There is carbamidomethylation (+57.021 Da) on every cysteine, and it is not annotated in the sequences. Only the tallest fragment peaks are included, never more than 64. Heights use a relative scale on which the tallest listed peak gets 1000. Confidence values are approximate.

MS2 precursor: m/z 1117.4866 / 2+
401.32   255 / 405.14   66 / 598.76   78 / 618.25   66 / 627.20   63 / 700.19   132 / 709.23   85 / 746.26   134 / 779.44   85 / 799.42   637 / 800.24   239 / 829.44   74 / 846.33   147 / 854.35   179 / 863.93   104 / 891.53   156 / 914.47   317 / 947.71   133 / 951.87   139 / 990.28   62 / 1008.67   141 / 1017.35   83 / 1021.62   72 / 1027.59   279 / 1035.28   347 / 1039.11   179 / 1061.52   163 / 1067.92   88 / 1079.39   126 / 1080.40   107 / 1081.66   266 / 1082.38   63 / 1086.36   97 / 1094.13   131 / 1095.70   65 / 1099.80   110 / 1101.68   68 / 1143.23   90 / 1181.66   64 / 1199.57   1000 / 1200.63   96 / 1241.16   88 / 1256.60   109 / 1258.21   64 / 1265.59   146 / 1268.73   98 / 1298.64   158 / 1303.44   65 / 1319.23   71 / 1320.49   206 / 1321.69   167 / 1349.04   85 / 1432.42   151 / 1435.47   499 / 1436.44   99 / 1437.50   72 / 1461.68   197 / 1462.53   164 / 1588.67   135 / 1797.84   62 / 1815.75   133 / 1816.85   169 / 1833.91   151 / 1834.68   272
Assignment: GM[Oxidation]M[Oxidation]EEYYVGDIDPSTIPER
Est. probability: 90%
Modifications: oxidation on M2 and oxidation on M3
Elemental formula: C95H144N22O36S2
Calculated mass: 2232.9555 Da
Error: +1.4 ppm
Cleavages seen: 7 of 18
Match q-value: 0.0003
Protein match: Cytochrome b5 heme-binding domain-containing protein (KP509_26G014600, A0A8T2RKL3)
Neutral mass: 2232.959 Da
Order not shown by the fragments: G1-Y6, G9-D10, P13-I16, P17-R19
Annotated peaks: 401.32 y3, 799.42 y7, 800.24 y7 13C, 914.47 y8, 1017.35 b8-H2O, 1027.59 y9, 1035.28 b8, 1181.66 y11-H2O, 1199.57 y11, 1200.63 y11 13C, 1298.64 y12, 1303.44 b11-NH3, 1320.49 b11, 1321.69 b11 13C, 1435.47 b12, 1436.44 b12 13C, 1461.68 y13, 1462.53 y13 13C, 1815.75 b16-H2O, 1816.85 b16-H2O 13C

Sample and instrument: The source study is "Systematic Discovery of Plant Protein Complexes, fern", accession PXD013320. The sample originates from Ceratopteris richardii. The sample: run type: fraction series; material: frond extract; extract: native extract, size exclusion chromatography. Enzyme used for proteolysis: trypsin. Instrument of acquisition: Orbitrap Fusion. Fragments were measured at unit resolution, so match them within 0.5 m/z.